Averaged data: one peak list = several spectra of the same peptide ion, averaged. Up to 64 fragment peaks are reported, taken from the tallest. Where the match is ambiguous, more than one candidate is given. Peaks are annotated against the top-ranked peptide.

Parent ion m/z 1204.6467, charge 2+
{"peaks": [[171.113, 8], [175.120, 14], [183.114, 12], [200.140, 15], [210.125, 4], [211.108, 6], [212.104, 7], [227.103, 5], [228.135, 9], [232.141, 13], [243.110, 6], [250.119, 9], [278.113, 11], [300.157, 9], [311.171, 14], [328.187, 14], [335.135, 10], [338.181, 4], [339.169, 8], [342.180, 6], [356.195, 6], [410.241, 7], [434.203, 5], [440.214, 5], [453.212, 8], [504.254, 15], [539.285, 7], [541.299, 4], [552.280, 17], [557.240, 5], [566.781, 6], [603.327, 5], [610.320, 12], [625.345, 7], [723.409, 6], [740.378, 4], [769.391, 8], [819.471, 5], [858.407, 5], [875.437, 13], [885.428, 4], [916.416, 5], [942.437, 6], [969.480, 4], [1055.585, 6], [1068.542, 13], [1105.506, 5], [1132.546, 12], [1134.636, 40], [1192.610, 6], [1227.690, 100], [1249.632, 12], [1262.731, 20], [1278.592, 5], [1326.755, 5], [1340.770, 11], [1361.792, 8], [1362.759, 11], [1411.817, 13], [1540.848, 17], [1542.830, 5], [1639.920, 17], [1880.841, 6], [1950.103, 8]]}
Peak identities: 1134.64 y10; 1262.73 y11; 175.12 y1; 300.16 b3; 171.11 b2; 1361.79 y12; 819.47 y7; 916.42 b9-H2O; 541.30 b6
Shortlist:
- GLELGADDYLVKPFAFAELLAR (prob. 90%)
Intensity explained: 17%
Bond coverage: 8 of 21
Stretches of unproven order: G1-L2, L4-A6, D7-L10, P13-A15, F16-A21

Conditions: The sample under study is from Escherichia coli. Ions fragmented via HCD.